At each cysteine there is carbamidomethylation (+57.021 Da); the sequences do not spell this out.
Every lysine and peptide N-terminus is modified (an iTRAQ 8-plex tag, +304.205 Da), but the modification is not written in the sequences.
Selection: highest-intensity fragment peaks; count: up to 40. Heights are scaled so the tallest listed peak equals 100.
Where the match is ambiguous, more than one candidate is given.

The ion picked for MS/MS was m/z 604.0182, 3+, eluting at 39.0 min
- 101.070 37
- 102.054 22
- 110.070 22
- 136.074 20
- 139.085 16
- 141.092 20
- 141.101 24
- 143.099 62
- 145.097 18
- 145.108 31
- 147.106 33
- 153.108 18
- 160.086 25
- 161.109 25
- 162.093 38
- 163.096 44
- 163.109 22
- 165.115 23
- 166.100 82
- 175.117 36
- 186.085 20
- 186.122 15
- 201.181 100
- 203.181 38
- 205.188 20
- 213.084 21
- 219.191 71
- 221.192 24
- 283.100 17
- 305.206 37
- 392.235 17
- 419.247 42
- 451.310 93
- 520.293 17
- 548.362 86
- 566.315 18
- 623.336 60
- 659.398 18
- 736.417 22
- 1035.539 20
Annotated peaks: 451.310 y1 +K | 548.362 y2 +P | 419.247 b1 +N | 566.315 b2 +F | 623.336 b3 +G | 736.417 b4 +I | 1035.539 b7 +GQN | 659.398 y3-NH3 | 101.070 Q immonium | 305.206 whole tag
Potential peptides:
- NFGIGQNVQPK (99%)
Elemental formula: C67[13C]14H132N22[15N]2O22 | Calculated mass: 1809.0358 Da | Precursor mass error: -1.7 ppm | Matched intensity: 32% | Bonds covered: 7 of 10 | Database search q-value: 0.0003 | Source protein: Large ribosomal subunit protein eL8 (RpL7A, P46223) | Location: 43-53 | Species: Drosophila melanogaster | Precursor neutral mass: 1809.033 Da | Stretches of unproven order: G5-N7, V8-Q9

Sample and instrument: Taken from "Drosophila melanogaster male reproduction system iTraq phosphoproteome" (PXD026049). In terms of species, the sample is from Drosophila melanogaster. Experimental condition: material: male reproductive system (testis, accessory gland, ejaculatory duct, ejaculatory bulb); extract: TiO2 phosphopeptide enrichment; mixed conditions: Wolbachia wMel-infected and uninfected males, 3 replicates each. Cleavage enzyme: trypsin. Fragmentation: HCD; instrument: Q Exactive HF.